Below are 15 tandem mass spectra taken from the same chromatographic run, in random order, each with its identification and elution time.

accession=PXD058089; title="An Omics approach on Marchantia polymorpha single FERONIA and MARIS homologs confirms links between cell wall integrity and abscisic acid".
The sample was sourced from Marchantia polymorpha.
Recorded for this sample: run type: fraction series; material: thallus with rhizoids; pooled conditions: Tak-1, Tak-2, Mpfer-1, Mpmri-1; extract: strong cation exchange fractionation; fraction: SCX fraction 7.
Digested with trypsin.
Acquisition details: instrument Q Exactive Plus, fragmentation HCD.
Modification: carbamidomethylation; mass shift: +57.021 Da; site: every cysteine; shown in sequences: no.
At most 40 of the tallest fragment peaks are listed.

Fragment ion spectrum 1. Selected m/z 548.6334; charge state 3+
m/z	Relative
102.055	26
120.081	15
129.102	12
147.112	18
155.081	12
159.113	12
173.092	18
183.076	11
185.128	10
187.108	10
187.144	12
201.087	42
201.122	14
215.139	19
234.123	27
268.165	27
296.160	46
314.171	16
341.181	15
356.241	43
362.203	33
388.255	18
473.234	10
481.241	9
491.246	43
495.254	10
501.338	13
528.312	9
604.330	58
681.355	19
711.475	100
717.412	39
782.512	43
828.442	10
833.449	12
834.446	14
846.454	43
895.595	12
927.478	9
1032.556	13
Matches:
  ITGPGSVSVELLEGGTK - 99%
Assigned peaks: y1 = 147.112 | y4 = 362.203 | y5 = 491.246 | y6 = 604.330 | y7 = 717.412 | y8 = 846.454 | y10 = 1032.556 | b2 = 215.139 | b10 = 927.478 | y1-H2O = 129.102 | y4-NH3^2 = 173.092 | y5-H2O = 473.234 | y8-H2O = 828.442 | b6-H2O = 495.254 | b8-H2O = 681.355 | a2 = 187.144 | internal PGSV = 341.181 | E immonium = 102.055
Retention time: 80.5 min

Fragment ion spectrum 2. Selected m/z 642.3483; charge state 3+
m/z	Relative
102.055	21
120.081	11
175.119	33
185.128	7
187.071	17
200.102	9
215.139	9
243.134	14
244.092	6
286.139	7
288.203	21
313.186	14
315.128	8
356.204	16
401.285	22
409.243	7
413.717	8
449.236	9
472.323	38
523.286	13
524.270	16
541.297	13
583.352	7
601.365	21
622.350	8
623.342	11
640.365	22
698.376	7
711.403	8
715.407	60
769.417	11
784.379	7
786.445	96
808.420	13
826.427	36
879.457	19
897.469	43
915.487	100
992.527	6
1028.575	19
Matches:
  QALLDVADALEANEALIR - 99%
Assigned peaks: y1 = 175.119 | y2 = 288.203 | y3 = 401.285 | y4 = 472.323 | y5 = 601.365 | y6 = 715.407 | y7 = 786.445 | y8 = 915.487 | y9 = 1028.575 | b2 = 200.102 | b3 = 313.186 | b5 = 541.297 | b6 = 640.365 | b7 = 711.403 | b8 = 826.427 | b9 = 897.469 | y5-H2O = 583.352 | y6-NH3 = 698.376 | y7-NH3 = 769.417 | b4-NH3 = 409.243 | b5-H2O = 523.286 | b5-NH3 = 524.270 | b6-H2O = 622.350 | b6-NH3 = 623.342 | b8-H2O = 808.420 | b9-H2O = 879.457 | internal AL = 185.128 | internal AD = 187.071 | internal LE-CO = 215.139 | internal LE = 243.134 | internal NE = 244.092 | internal DVA = 286.139 | internal EAN = 315.128 | E immonium = 102.055
Retention time: 95.2 min

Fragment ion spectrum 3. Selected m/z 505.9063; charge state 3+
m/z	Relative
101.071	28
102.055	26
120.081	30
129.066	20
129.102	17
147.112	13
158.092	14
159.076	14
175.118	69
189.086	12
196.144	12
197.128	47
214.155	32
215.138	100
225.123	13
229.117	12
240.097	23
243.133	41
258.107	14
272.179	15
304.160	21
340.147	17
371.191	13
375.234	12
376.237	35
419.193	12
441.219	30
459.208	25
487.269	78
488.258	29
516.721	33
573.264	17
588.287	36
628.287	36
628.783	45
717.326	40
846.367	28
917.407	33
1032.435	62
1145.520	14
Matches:
  LEQIDAEEFHER - 99%
Assigned peaks: y1 = 175.118 | y2 = 304.160 | y3 = 441.219 | y4 = 588.287 | y5 = 717.326 | y6 = 846.367 | y7 = 917.407 | y7^2 = 459.208 | y8 = 1032.435 | y8^2 = 516.721 | y9 = 1145.520 | y9^2 = 573.264 | b2 = 243.133 | b3 = 371.191 | y1-NH3 = 158.092 | y10-H2O^2 = 628.287 | y10-NH3^2 = 628.783 | b2-H2O = 225.123 | a2 = 215.138 | internal ID = 229.117 | internal EQ-H2O = 240.097 | internal EQ = 258.107 | Q immonium = 101.071 | E immonium = 102.055 | F immonium = 120.081
Retention time: 53.4 min

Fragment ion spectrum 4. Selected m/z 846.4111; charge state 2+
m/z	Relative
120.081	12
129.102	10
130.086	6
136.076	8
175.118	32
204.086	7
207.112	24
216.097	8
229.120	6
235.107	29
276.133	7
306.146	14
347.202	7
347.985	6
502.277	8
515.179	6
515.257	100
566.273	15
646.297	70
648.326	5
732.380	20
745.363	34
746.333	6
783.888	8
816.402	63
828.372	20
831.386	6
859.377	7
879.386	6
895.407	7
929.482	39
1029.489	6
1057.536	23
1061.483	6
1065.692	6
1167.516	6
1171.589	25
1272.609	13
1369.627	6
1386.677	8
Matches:
  SFANTNQLAVMPQDR - 99%
Assigned peaks: y1 = 175.118 | y4 = 515.257 | y5 = 646.297 | y6 = 745.363 | y7 = 816.402 | y8 = 929.482 | y9 = 1057.536 | y10 = 1171.589 | y12 = 1386.677 | b2 = 235.107 | b3 = 306.146 | b10-NH3 = 1029.489 | a2 = 207.112 | internal NT = 216.097 | F immonium = 120.081
Retention time: 69.7 min

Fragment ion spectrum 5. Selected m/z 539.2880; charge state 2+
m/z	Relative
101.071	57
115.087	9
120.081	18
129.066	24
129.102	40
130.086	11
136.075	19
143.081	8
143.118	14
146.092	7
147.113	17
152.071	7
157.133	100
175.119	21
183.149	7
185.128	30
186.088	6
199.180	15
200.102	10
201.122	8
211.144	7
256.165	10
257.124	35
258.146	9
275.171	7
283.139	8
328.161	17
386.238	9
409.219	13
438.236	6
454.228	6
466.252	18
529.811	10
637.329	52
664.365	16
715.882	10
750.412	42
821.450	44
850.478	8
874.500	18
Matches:
  GAQALVEAYR - 99%
Assigned peaks: y1 = 175.119 | y3 = 409.219 | y5 = 637.329 | y6 = 750.412 | y7 = 821.450 | b2 = 129.066 | b3 = 257.124 | b4 = 328.161 | y8-H2O^2 = 466.252 | a2 = 101.071 | internal AL-CO = 157.133 | internal AL = 185.128 | internal AQ = 200.102 | Y immonium = 136.075
Retention time: 52.1 min

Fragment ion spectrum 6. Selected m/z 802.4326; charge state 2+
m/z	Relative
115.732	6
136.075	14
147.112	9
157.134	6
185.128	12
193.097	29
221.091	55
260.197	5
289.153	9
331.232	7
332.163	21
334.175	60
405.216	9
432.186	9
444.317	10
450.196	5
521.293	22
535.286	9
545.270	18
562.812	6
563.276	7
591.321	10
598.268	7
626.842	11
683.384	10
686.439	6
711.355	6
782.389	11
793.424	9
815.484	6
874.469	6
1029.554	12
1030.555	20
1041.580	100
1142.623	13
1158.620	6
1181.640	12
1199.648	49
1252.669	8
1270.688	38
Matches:
  GYLAGTPEELELALK - 99%
Assigned peaks: y1 = 147.112 | y2 = 260.197 | y3 = 331.232 | y4 = 444.317 | y6 = 686.439 | y7 = 815.484 | y9 = 1041.580 | y9^2 = 521.293 | y10 = 1142.623 | y11 = 1199.648 | y12 = 1270.688 | b2 = 221.091 | b3 = 334.175 | b4 = 405.216 | b6 = 563.276 | y10-H2O^2 = 562.812 | y11-H2O = 1181.640 | y11-H2O^2 = 591.321 | y12-H2O = 1252.669 | y12-H2O^2 = 626.842 | y13-H2O^2 = 683.384 | b6-H2O = 545.270 | a2 = 193.097 | a6 = 535.286 | parent-H2O^2 = 793.424 | internal LA-CO = 157.134 | internal LA = 185.128 | internal PEELE = 598.268 | internal PEELEL = 711.355 | Y immonium = 136.075
Retention time: 85.9 min

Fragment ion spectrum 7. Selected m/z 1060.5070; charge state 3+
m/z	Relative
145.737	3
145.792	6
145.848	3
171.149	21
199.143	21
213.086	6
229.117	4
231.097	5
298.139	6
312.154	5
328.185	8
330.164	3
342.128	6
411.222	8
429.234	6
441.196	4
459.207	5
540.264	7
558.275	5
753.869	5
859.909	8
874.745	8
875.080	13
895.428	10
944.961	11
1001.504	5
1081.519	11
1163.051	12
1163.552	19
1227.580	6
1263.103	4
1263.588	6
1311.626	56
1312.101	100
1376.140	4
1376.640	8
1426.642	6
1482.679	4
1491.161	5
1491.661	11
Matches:
  VVETEPAEYCIVAPDTEIFCEGEPIRR - 99%
Assigned peaks: y9 = 1163.552 | y12^2 = 753.869 | y14^2 = 859.909 | y15^2 = 895.428 | y16^2 = 944.961 | y17^2 = 1001.504 | y18^2 = 1081.519 | y19^2 = 1163.051 | y20^2 = 1227.580 | y22^2 = 1311.626 | y23^2 = 1376.140 | b2 = 199.143 | b3 = 328.185 | b4 = 429.234 | b5 = 558.275 | y25-NH3^2 = 1482.679 | b4-H2O = 411.222 | b5-H2O = 540.264 | a2 = 171.149 | internal PD = 213.086 | internal VE = 229.117 | internal ET = 231.097 | internal EPA = 298.139 | internal VET-H2O = 312.154 | internal VET = 330.164 | internal VETE = 459.207 | y23^2 M+1 = 1376.640
Retention time: 84.5 min

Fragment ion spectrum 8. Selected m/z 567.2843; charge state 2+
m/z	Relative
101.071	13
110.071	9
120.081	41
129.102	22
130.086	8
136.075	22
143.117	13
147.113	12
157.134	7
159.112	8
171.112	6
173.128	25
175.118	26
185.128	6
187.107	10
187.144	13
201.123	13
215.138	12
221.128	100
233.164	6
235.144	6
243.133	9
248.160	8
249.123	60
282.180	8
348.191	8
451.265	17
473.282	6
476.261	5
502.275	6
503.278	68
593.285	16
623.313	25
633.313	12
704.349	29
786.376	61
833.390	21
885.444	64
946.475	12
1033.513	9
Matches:
  TFVYGDLYR - 99%
Assigned peaks: y1 = 175.118 | y3 = 451.265 | y5 = 623.313 | y6 = 786.376 | y7 = 885.444 | b2 = 249.123 | b3 = 348.191 | a2 = 221.128 | F immonium = 120.081 | Y immonium = 136.075
Retention time: 71.7 min

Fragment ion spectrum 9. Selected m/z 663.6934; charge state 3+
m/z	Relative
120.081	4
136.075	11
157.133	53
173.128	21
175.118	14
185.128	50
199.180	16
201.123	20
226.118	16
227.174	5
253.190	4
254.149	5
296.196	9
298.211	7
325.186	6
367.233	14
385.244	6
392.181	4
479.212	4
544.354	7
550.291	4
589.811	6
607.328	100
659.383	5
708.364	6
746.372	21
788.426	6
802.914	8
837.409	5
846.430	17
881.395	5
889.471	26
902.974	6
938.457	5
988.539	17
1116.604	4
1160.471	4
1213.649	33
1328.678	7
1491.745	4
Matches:
  ALLSIYDPQVTEDQIKR - 99%
Assigned peaks: y1 = 175.118 | y4 = 544.354 | y5 = 659.383 | y6 = 788.426 | y7 = 889.471 | y8 = 988.539 | y9 = 1116.604 | y10 = 1213.649 | y10^2 = 607.328 | y11 = 1328.678 | y12 = 1491.745 | y12^2 = 746.372 | y13^2 = 802.914 | y14^2 = 846.430 | y15^2 = 902.974 | b2 = 185.128 | b3 = 298.211 | b4 = 385.244 | y9-NH3^2 = 550.291 | b4-H2O = 367.233 | a2 = 157.133 | internal LS-CO = 173.128 | internal LL-CO = 199.180 | internal LS = 201.123 | internal PQ = 226.118 | internal LL = 227.174 | internal PQV = 325.186 | internal IYD = 392.181 | internal SIYD = 479.212 | Y immonium = 136.075
Retention time: 78.6 min

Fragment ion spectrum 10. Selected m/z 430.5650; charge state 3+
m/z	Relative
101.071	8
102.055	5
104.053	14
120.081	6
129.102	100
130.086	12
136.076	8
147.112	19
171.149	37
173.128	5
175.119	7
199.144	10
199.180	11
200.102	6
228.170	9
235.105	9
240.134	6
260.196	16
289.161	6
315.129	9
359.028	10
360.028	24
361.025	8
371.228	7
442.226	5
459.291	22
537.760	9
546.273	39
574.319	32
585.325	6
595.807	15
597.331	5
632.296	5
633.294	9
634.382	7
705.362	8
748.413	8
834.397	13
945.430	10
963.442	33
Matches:
  VVKEEMDAQLK - 99%
Assigned peaks: y1 = 147.112 | y2 = 260.196 | y4 = 459.291 | y5 = 574.319 | y6 = 705.362 | y7 = 834.397 | y8 = 963.442 | y9^2 = 546.273 | y10^2 = 595.807 | b2 = 199.144 | b5 = 585.325 | y1-H2O = 129.102 | y1-NH3 = 130.086 | y3-NH3 = 371.228 | y8-H2O = 945.430 | y9-NH3^2 = 537.760 | a2 = 171.149 | internal AQ = 200.102 | internal VK = 228.170 | internal DAQ = 315.129 | Q immonium = 101.071 | E immonium = 102.055 | M immonium = 104.053
Retention time: 34.3 min

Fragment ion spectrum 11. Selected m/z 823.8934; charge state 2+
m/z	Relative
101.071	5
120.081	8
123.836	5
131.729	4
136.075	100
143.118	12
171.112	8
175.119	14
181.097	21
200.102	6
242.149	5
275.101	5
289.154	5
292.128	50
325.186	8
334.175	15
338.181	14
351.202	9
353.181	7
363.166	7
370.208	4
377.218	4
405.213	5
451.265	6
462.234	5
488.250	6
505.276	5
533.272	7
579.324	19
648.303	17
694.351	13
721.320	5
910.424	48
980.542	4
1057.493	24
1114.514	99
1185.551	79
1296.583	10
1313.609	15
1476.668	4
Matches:
  GLYQAGFSEDQIYR - 99%
Assigned peaks: y1 = 175.119 | y2 = 338.181 | y3 = 451.265 | y4 = 579.324 | y5 = 694.351 | y7 = 910.424 | y8 = 1057.493 | y9 = 1114.514 | y10 = 1185.551 | y11 = 1313.609 | y12 = 1476.668 | b2 = 171.112 | b3 = 334.175 | b4 = 462.234 | b5 = 533.272 | y11-NH3 = 1296.583 | y11-H2O^2 = 648.303 | a2 = 143.118 | a5 = 505.276 | internal QA = 200.102 | internal QI = 242.149 | internal YQ = 292.128 | internal YQA = 363.166 | internal LYQ = 405.213 | Q immonium = 101.071 | F immonium = 120.081 | Y immonium = 136.075
Retention time: 75.0 min

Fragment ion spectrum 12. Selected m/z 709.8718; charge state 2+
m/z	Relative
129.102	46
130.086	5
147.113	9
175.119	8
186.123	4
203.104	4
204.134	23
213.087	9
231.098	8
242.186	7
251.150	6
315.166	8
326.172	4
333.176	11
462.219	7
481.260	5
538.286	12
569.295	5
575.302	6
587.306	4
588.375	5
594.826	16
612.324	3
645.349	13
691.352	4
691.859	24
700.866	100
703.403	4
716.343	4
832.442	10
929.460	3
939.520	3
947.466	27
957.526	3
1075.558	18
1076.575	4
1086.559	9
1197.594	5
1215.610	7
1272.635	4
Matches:
  ETLKDEKLEEGK - 99%
Assigned peaks: y1 = 147.113 | y2 = 204.134 | y3 = 333.176 | y4 = 462.219 | y5 = 575.302 | y6 = 703.403 | y7 = 832.442 | y8 = 947.466 | y9 = 1075.558 | y9^2 = 538.286 | y10^2 = 594.826 | y11^2 = 645.349 | b2 = 231.098 | b5 = 587.306 | b6 = 716.343 | b8 = 957.526 | b9 = 1086.559 | b10 = 1215.610 | b11 = 1272.635 | y1-H2O = 129.102 | y1-NH3 = 130.086 | y2-H2O = 186.123 | y3-H2O = 315.166 | y8-H2O = 929.460 | b2-H2O = 213.087 | b3-H2O = 326.172 | b5-H2O = 569.295 | b8-H2O = 939.520 | b10-H2O = 1197.594 | a2 = 203.104 | parent-H2O^2 = 700.866 | internal LK = 242.186
Retention time: 22.4 min

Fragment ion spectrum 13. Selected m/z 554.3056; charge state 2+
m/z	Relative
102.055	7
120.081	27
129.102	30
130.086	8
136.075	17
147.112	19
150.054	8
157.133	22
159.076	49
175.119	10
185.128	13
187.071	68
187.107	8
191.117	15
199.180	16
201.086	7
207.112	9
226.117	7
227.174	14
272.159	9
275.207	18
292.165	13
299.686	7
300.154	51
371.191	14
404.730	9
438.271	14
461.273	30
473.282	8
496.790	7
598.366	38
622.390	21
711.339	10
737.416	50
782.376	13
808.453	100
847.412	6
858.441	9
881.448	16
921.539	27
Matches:
  DALADALYKK - 99%
Assigned peaks: y1 = 147.112 | y2 = 275.207 | y3 = 438.271 | y5 = 622.390 | y6 = 737.416 | y7 = 808.453 | y7^2 = 404.730 | y8 = 921.539 | y8^2 = 461.273 | y9^2 = 496.790 | b2 = 187.071 | b3 = 300.154 | b4 = 371.191 | y1-H2O = 129.102 | y1-NH3 = 130.086 | a2 = 159.076 | a3 = 272.159 | internal AL-CO = 157.133 | internal AL = 185.128 | internal YK = 292.165 | Y immonium = 136.075
Retention time: 53.7 min

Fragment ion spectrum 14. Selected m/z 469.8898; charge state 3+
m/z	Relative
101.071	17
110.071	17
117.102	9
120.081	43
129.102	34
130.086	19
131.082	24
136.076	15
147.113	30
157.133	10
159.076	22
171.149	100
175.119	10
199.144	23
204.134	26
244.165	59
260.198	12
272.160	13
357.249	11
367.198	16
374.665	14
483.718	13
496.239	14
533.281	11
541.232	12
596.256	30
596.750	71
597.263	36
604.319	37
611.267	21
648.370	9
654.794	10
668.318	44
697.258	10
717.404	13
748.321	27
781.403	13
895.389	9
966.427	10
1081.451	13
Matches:
  VVQDAFHDEYGK - 99%
Assigned peaks: y1 = 147.113 | y2 = 204.134 | y3 = 367.198 | y4 = 496.239 | y5 = 611.267 | y6 = 748.321 | y6^2 = 374.665 | y7 = 895.389 | y8 = 966.427 | y8^2 = 483.718 | y9 = 1081.451 | y9^2 = 541.232 | y11^2 = 654.794 | b2 = 199.144 | y1-H2O = 129.102 | y1-NH3 = 130.086 | y10-H2O^2 = 596.256 | y10-NH3^2 = 596.750 | a2 = 171.149 | Q immonium = 101.071 | H immonium = 110.071 | F immonium = 120.081 | Y immonium = 136.076
Retention time: 40.6 min

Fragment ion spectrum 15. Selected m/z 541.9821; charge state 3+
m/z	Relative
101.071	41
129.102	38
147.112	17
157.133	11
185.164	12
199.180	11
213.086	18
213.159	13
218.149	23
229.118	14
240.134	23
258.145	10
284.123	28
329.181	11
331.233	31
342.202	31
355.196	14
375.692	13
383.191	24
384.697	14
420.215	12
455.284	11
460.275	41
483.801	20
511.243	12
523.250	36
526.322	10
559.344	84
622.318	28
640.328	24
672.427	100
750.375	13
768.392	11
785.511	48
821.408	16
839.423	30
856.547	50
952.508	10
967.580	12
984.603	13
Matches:
  EKPDAVQALLVELAK - 99%
Assigned peaks: y1 = 147.112 | y2 = 218.149 | y3 = 331.233 | y4 = 460.275 | y5 = 559.344 | y6 = 672.427 | y7 = 785.511 | y8 = 856.547 | y9 = 984.603 | b2 = 258.145 | b3 = 355.196 | b6 = 640.328 | b7 = 768.392 | b7^2 = 384.697 | b8 = 839.423 | b8^2 = 420.215 | b9 = 952.508 | y1-H2O = 129.102 | y9-NH3 = 967.580 | y9-H2O^2 = 483.801 | b2-H2O = 240.134 | b5-H2O = 523.250 | b6-H2O = 622.318 | b7-H2O = 750.375 | b7-H2O^2 = 375.692 | b8-H2O = 821.408 | internal LV-CO = 185.164 | internal PD = 213.086 | internal LV = 213.159 | internal VE = 229.118 | internal PDA = 284.123 | internal LVE = 342.202 | internal PDAV = 383.191 | internal LLVE = 455.284 | Q immonium = 101.071
Retention time: 88.9 min